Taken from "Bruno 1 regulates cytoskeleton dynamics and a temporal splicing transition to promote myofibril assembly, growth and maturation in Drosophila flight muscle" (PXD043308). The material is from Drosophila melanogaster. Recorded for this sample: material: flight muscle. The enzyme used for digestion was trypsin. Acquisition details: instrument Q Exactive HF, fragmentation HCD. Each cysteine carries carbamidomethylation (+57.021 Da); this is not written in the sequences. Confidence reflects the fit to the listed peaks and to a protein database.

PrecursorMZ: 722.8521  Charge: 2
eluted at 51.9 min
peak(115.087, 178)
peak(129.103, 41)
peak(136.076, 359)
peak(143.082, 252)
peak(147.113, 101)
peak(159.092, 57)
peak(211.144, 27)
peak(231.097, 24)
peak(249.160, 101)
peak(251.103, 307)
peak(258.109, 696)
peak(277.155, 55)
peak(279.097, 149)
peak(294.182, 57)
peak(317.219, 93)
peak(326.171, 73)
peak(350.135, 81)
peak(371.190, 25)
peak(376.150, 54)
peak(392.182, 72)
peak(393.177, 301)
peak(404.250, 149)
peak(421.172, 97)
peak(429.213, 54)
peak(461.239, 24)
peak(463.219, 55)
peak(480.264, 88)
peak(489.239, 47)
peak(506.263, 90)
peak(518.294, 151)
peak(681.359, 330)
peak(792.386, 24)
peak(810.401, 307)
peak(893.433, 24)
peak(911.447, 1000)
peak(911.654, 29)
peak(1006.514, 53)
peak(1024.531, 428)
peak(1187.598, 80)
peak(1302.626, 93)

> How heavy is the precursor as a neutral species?
The m/z less the proton mass (1.00728), all multiplied by 2, is 1443.690 Da.

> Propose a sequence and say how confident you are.
AADYLTEYNSGIK
Conf.: firm

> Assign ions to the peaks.
115.09 is a2 | 129.10 is y1-H2O | 136.08 is immonium Y | 143.08 is b2 | 147.11 is y1 | 231.10 is int. TE | 249.16 is int. YL-CO | 251.10 is int. DY-CO | 258.11 is b3 | 277.16 is int. YL | 279.10 is int. DY | 317.22 is y3 | 350.14 is int. ADY | 392.18 is int. DYL | 393.18 is a4 | 404.25 is y4 | 421.17 is b4 | 463.22 is int. ADYL | 518.29 is y5 | 681.36 is y6 | 792.39 is y7-H2O | 810.40 is y7 | 893.43 is y8-H2O | 911.45 is y8 | 1006.51 is y9-H2O | 1024.53 is y9 | 1187.60 is y10 | 1302.63 is y11

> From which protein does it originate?
Succinate--CoA ligase [ADP/GDP-forming] subunit alpha, mitochondrial (Scsalpha1, Q94522), residues 248 to 260.